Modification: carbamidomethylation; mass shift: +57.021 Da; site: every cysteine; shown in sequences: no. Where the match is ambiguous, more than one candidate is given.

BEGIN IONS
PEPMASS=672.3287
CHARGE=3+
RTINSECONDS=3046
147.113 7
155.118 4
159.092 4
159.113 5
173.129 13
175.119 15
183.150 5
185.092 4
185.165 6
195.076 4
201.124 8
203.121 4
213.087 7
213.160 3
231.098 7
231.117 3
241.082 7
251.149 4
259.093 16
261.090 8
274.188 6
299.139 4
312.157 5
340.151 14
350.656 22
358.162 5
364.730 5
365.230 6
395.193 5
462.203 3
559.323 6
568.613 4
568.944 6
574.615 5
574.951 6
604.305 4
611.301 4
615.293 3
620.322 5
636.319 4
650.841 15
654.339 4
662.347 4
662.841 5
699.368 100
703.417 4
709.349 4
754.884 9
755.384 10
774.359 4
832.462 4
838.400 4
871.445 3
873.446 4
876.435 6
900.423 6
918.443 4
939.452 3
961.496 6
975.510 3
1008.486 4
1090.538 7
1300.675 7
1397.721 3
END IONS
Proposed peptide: EEVMEPPLEEESLEAKR
Conf.: 0.99
PTMs: none
Molecular formula: C85H139N21O33S
Monoisotopic mass: 2013.9565 Da
Precursor error: +3.9 ppm
Backbone bonds with an ion: 8 of 16
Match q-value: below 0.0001
Species: Homo sapiens
Residues the ladder does not order: M4-E5, P7-L8, S12-K16
Explained peaks: 175.12 y1, 703.42 y6, 961.50 y8, 1090.54 y9, 1300.68 y11, 650.84 y11²⁺, 1397.72 y12, 699.37 y12²⁺, 259.09 b2, 358.16 b3, 754.88 y13-H2O²⁺, 241.08 b2-H2O, 340.15 b3-H2O, 231.10 a2, 173.13 internal SL-CO, 201.12 internal SL, 203.12 internal VM-CO, 231.12 internal VM, 261.09 internal ME, 755.38 y13-H2O²⁺ isotope

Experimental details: Organisms in this study: Homo sapiens and Mus musculus. Sample details: strain: hiPSC-derived induced neurons; material: induced neurons; time: 3 weeks; extract: postsynaptic density fraction. Enzyme: trypsin. Mass spectrometer Q Exactive, fragmentation HCD.